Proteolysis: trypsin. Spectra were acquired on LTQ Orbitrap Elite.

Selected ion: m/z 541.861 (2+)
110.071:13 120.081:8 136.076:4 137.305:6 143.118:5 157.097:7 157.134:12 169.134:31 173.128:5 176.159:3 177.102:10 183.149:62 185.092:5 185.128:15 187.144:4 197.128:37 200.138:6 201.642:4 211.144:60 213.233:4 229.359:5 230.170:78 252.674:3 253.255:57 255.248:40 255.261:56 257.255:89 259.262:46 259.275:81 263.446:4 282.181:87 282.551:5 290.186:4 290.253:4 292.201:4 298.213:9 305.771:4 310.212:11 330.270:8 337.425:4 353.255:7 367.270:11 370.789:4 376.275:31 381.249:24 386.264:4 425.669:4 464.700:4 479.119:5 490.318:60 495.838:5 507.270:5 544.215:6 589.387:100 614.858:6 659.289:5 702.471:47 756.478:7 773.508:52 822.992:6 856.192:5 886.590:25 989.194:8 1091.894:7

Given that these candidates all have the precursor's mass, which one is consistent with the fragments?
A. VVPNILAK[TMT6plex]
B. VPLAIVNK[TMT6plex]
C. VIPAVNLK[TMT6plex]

Result: B, VPLAIVNK[TMT6plex]. b and y ions with a match: 1 for A, 9 for B and 5 for C.

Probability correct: 0.99
Marked peaks: 169.134 is a2, 197.128 is b2, 230.170 is whole tag, 282.181 is int PLA, 292.201 is b3-H2O, 298.213 is int LAI, 310.212 is b3, 353.255 is a4, 376.275 is y1, 381.249 is b4, 490.318 is y2, 589.387 is y3, 702.471 is y4, 756.478 is y5-NH3, 773.508 is y5, 886.590 is y6